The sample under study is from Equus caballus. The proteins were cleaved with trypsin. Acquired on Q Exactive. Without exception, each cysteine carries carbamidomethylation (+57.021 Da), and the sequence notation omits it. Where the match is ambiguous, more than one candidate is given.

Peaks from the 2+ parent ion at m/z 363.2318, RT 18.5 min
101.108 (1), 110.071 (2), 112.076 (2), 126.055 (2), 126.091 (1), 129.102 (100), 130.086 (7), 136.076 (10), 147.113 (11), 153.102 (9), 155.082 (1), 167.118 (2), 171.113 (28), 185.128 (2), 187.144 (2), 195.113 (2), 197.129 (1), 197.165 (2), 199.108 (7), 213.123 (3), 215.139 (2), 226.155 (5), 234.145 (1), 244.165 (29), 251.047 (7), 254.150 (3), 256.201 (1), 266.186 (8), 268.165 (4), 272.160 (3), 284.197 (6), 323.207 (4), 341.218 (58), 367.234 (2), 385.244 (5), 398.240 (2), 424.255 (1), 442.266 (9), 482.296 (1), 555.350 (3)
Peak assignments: 147.113 y1 | 244.165 y2 | 341.218 y3 | 555.350 y5 | 171.113 b2 | 272.160 b3 | 385.244 b4 | 482.296 b5 | 129.102 y1-H2O | 130.086 y1-NH3 | 226.155 y2-H2O | 323.207 y3-H2O | 153.102 b2-H2O | 254.150 b3-H2O | 367.234 b4-H2O | 167.118 internal PP-CO | 187.144 internal TI-CO | 195.113 internal PP | 197.129 internal TI-H2O | 215.139 internal TI | 101.108 immonium K
Matches:
1. AVTIPPK: 0.98
Modifications: none | Chemical formula: C34H60N8O9 | Calculated mass: 724.4483 Da | Share of listed intensity explained: 80% | Protein: Gasdermin B (GSDMB, A0A5F5PKU9) | Taxon: Equus caballus | Precursor neutral mass: 724.449 Da